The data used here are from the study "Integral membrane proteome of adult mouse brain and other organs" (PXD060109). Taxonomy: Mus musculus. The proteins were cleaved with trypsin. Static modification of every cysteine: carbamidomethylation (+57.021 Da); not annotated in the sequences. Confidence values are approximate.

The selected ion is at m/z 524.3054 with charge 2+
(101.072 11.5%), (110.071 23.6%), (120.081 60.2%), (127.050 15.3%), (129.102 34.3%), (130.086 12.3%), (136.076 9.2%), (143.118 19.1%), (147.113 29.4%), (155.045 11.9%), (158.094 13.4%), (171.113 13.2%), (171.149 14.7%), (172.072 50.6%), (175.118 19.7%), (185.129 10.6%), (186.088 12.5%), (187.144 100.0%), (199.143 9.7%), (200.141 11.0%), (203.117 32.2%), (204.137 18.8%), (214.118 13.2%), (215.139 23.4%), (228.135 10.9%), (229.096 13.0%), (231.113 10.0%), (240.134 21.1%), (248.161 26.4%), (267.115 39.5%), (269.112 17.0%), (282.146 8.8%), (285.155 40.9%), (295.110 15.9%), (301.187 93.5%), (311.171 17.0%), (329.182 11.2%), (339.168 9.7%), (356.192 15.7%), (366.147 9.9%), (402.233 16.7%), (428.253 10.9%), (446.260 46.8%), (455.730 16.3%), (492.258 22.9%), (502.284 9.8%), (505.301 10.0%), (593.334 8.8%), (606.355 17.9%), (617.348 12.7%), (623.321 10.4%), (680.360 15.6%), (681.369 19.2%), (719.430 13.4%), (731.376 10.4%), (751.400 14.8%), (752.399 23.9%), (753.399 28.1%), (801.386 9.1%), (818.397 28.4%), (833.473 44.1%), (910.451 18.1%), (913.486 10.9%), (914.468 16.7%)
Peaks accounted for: y(1) +K = 147.113; y(2) +T = 248.161; y(5) +SVA = 505.301; y(7) +LT = 719.430; y(8) +N = 833.473; b(2) +TL = 215.139; b(3) +N = 329.182; y(1)-H2O = 129.102; y(1)-NH3 = 130.086; b(3)-H2O = 311.171; a(2) = 187.144; a(3) = 301.187
Ranking:
1. TLNLTSVATK | 99%
Monoisotopic mass: 1046.5972 Da | Intensity explained: 30% | Backbone bonds with an ion: 5 of 9 | Source protein: LIM domain only 7 (Lmo7, F6VG99) | Organism: Mus musculus
Probable co-eluting peptide: M[Oxidation]FASFPTTK [z=2] - b(2) = 295.110; b(3) = 366.147; y(4) = 446.260; y(6) = 680.360; y(7) = 751.400